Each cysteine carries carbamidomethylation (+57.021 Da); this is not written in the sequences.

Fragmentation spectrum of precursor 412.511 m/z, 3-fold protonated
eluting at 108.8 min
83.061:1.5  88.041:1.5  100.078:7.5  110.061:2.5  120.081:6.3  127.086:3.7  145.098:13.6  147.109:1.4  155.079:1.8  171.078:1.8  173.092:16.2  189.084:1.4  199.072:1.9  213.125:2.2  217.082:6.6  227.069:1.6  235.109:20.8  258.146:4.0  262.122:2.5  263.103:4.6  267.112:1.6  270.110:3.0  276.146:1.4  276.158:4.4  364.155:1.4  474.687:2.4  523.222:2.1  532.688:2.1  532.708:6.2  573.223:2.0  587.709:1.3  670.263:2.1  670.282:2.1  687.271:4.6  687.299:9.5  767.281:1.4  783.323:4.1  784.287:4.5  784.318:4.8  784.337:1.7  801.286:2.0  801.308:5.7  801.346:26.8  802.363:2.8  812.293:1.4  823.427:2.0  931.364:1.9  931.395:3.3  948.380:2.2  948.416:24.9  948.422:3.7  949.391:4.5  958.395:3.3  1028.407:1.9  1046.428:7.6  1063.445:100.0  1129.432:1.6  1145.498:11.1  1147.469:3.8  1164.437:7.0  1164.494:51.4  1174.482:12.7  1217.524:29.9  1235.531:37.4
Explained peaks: 147.109 y_1 +K | 276.158 y_2 +E | 687.299 y_5 +NCH | 801.346 y_6 +N | 948.416 y_7 +F | 1063.445 y_8 +D | 1164.494 y_9 +T | 173.092 b_2 +AT | 258.146 y_2-H2O | 670.263 y_5-NH3 | 783.323 y_6-H2O | 784.318 y_6-NH3 | 931.364 y_7-NH3 | 1046.428 y_8-NH3 | 523.222 y_8-H2O 2+ | 1147.469 y_9-NH3 | 155.079 b_2-H2O | 270.110 b_3-H2O | 145.098 a_2 | 1235.531 precursor | 199.072 internal-TD-H2O | 217.082 internal-TD | 235.109 internal-DF-CO | 262.122 internal-FN | 263.103 internal-DF | 267.112 internal-HE | 364.155 internal-TDF | 88.041 D immonium | 120.081 F immonium | 784.337 y_6-H2O isotope
Best hit: ATDFNNCHEK (confidence 0.99)
Modifications: only the fixed ones
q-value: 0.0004
Source protein: Vitellogenin-A1 (LOC108714181, A0A1L8GLM1)
Position in protein: 182-191
Taxon: Xenopus laevis
Neutral mass: 1234.511 Da

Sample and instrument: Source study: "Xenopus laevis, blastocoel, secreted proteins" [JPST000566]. Taxonomy: Xenopus laevis. Protease used: trypsin.